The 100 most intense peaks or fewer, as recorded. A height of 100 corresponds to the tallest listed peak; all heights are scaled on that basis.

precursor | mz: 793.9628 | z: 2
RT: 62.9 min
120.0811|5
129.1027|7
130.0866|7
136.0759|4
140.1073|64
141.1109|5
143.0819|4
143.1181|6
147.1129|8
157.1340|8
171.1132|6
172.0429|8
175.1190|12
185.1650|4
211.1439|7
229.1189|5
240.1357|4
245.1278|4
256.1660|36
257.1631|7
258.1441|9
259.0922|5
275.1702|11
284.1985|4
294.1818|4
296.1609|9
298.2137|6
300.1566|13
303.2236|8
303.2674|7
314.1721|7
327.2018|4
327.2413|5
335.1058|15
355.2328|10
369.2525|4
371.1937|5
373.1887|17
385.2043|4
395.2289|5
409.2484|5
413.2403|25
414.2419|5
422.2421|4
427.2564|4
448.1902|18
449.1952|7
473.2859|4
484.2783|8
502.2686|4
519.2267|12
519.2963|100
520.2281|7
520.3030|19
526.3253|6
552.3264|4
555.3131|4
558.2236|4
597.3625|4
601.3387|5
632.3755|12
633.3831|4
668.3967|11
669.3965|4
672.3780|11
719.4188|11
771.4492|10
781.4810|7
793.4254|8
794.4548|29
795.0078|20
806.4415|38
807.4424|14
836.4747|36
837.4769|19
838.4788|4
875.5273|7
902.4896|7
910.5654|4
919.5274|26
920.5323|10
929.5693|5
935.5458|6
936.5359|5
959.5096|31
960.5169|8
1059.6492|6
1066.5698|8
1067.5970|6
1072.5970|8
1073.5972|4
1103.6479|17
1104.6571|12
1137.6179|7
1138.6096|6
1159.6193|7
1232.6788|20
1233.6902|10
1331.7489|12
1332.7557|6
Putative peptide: AAIVEK(+56.03)LSSLPFQK
Assignment confidence: probable, 90%
Alternatives: none found
PTMs: propionylation on K6 | Formula: C74H123N17O21 | Theoretical neutral mass: 1585.9079 Da | Explained intensity: 49% | Cleavages seen: 12 of 13 | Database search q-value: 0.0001 | Source protein: Nuclear transport factor 2 (NUTF2, P61970) | Position in protein: 50-63 | Organism: Homo sapiens | Residues whose order the peaks leave open: none
Marked peaks: 147.1129 -> y1, 275.1702 -> y2, 422.2421 -> y3, 519.2963 -> y4, 632.3755 -> y5, 719.4188 -> y6, 806.4415 -> y7, 919.5274 -> y8, 1103.6479 -> y9, 552.3264 -> y9 2+, 1232.6788 -> y10, 1331.7489 -> y11, 143.0819 -> b2, 256.1660 -> b3, 355.2328 -> b4, 484.2783 -> b5, 668.3967 -> b6, 781.4810 -> b7, 129.1027 -> y1-H2O, 130.0866 -> y1-NH3, 257.1631 -> y2-H2O, 258.1441 -> y2-NH3, 502.2686 -> y4-NH3, 902.4896 -> y8-NH3, 327.2413 -> a4, 284.1985 -> internal AIV, 373.1887 -> internal PFQ, 395.2289 -> internal VEK(+56.03)-H2O, 413.2403 -> internal VEK(+56.03), 427.2564 -> internal EK(+56.03)L, 526.3253 -> internal IVEK(+56.03), 120.0811 -> imm(F), 414.2419 -> internal VEK(+56.03) iso1, 520.3030 -> y4 iso1, 633.3831 -> y5 iso1, 669.3965 -> b6 iso1, 807.4424 -> y7 iso1, 920.5323 -> y8 iso1, 1104.6571 -> y9 iso1, 1233.6902 -> y10 iso1, 1332.7557 -> y11 iso1

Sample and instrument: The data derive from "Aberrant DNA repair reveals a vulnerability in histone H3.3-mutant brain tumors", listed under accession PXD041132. Sample origin: Homo sapiens. The sample: strain: U2OS; material: cells (histone gel bands from total extract). Digestion enzyme: trypsin. Instrument used: Q Exactive HF. Fragmentation used: HCD.